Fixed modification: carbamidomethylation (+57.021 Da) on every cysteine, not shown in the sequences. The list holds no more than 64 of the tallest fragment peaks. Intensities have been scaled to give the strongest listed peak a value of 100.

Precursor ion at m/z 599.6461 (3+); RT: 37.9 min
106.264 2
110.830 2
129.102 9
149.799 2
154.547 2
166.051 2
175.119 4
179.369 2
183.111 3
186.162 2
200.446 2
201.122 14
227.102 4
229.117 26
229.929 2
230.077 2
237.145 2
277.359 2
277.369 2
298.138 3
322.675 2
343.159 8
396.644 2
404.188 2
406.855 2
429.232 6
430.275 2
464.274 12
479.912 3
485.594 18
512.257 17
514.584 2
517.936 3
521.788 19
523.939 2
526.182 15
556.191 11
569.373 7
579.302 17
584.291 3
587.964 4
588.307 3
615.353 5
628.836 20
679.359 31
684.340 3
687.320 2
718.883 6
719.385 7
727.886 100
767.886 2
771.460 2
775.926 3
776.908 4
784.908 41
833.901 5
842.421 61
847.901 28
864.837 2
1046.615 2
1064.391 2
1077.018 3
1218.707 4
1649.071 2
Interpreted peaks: y1 +R 175.119, y4 +AAI 430.275, y6 +GQ 615.353, y9(2+) +RGV 464.274, y10(2+) +D 521.788, y11(2+) +D 579.302, y12(2+) +V 628.836, y13(2+) +T 679.359, y14(2+) +P 727.886, y14(3+) 485.594, y15(2+) +N 784.908, y16(2+) +D 842.421, b2 +ID 229.117, b3 +N 343.159, y14-H2O(2+) 718.883, y16-NH3(2+) 833.901, a2 201.122, internal-DN 230.077, y14-H2O(2+) 13C 719.385
Peptide: IDNPTVDDRGVGQAAIR
Conf.: firm, 99%
Next best: none in contention
Theoretical neutral mass: 1795.9177 Da | Precursor error: -0.7 ppm | Bond coverage: 11 of 16 | Protein: Vinculin (VCL, P18206) | Position in protein: 504-520 | Taxon: Homo sapiens | Measured neutral mass: 1795.916 Da | Residues whose order the peaks leave open: R9-V11, G12-Q13, A14-I16

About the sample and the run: Sample origin: Homo sapiens. Fragmentation mode: HCD.